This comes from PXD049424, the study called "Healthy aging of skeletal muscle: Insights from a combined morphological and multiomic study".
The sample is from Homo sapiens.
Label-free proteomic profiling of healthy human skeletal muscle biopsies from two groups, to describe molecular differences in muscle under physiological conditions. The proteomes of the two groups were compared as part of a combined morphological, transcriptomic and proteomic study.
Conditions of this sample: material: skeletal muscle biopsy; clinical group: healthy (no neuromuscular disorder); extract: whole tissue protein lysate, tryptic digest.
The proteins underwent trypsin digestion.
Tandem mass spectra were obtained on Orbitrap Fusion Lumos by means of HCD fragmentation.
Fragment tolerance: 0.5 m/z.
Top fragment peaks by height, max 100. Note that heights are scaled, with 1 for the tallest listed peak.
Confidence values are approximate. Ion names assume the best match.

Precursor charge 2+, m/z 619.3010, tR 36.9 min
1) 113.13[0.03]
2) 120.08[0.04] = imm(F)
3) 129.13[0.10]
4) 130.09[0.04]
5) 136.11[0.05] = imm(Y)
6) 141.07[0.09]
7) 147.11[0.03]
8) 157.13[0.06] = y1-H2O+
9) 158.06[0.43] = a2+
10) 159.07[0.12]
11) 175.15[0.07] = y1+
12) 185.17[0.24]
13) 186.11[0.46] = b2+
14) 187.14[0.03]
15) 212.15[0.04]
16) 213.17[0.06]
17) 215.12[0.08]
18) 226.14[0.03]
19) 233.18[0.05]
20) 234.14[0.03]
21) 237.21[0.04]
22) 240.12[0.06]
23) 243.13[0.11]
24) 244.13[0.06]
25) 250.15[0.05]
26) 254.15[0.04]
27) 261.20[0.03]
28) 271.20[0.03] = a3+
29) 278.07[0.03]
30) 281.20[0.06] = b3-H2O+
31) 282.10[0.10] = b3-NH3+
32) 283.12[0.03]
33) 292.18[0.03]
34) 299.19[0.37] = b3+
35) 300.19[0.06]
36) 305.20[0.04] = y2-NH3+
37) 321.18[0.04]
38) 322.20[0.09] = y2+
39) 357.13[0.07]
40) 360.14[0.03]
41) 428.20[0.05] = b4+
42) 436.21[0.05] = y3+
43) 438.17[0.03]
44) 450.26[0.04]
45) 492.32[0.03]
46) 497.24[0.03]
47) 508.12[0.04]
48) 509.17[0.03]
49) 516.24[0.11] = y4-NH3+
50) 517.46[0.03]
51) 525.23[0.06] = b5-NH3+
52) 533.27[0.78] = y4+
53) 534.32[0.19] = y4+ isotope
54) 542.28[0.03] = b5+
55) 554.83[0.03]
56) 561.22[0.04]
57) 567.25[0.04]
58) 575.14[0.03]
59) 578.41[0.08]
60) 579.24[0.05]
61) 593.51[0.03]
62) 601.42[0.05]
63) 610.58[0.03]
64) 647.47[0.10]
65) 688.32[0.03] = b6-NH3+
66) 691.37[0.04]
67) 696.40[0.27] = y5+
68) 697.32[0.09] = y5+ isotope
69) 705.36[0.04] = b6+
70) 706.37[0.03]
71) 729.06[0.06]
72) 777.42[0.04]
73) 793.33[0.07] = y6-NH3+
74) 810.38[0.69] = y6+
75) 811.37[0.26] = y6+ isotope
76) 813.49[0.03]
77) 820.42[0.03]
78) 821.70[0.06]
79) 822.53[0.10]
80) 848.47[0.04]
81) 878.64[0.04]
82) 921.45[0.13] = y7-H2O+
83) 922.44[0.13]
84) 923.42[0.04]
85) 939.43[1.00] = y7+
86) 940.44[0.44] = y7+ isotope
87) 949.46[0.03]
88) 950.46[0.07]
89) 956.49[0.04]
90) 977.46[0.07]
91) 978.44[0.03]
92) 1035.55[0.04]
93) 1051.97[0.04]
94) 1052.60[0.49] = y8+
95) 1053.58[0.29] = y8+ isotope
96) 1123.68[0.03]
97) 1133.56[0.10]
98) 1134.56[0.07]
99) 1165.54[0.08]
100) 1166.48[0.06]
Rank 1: NALENYPNFR [0.99]
Elemental formula: C55H80N16O17; Theoretical neutral mass: 1236.5887 Da; Intensity explained: 66%; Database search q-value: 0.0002; Organism: Homo sapiens; Neutral mass: 1236.587 Da; Stretches of unproven order: N1-A2